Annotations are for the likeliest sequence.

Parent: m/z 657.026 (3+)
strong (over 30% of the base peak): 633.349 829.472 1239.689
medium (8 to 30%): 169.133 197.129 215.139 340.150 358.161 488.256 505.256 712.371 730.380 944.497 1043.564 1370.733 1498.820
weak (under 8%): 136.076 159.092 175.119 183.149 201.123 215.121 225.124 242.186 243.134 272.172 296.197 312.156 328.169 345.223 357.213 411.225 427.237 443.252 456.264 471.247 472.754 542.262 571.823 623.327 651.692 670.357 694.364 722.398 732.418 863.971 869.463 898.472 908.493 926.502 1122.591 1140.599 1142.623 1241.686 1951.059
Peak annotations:
  829.472 y7
  1239.689 y11
  633.349 y5
  215.139 a2
  1370.733 y12
  505.256 y4
  169.133 internal PV-CO
  197.129 internal PV
  340.150 b3-H2O
  944.497 y8
  730.380 b6
  712.371 b6-H2O
  1043.564 y9
  358.161 b3
  488.256 internal DLKM
  1498.820 y13
  732.418 y6
  411.225 internal PVVD
  175.119 y1
  225.124 b2-H2O
  926.502 b8
  242.186 internal LK
  472.754 y8++
  1140.599 b10
  243.134 b2
  908.493 b8-H2O
  328.169 internal MPV
  471.247 b4
  312.156 internal VDP
  357.213 internal DLK
  1122.591 b10-H2O
  443.252 a4
  345.223 y3
  427.237 internal MPVV
  571.823 y10++
  863.971 y15++
  296.197 internal PVV
  456.264 internal KMPV
Interpretation: ELDLKMPVVDPVKC[+57.0215]VAR (confidence 0.99)
Modified residues: carbamidomethylation on C14 | Molecular formula: C86H149N23O25S2 | Theoretical neutral mass: 1968.0536 Da | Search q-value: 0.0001 | Protein match: Transcription initiation factor IIB (tfb1, A0A060HC45) | Organism: Nitrososphaera viennensis | Observed mass: 1968.056 Da | Stretches of unproven order: E1-L2, V15-A16

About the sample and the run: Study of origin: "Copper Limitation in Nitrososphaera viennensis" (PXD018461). Species: Nitrososphaera viennensis EN76. Sample conditions: strain: EN76; material: cells; treatment: copper limitation (TETA chelator); time: 13 days; extract: TRIzol protein extract. The proteins underwent trypsin digestion. Spectrometer: Q Exactive Plus. Where isotope peaks gave a fragment's charge, it was converted to its singly charged m/z.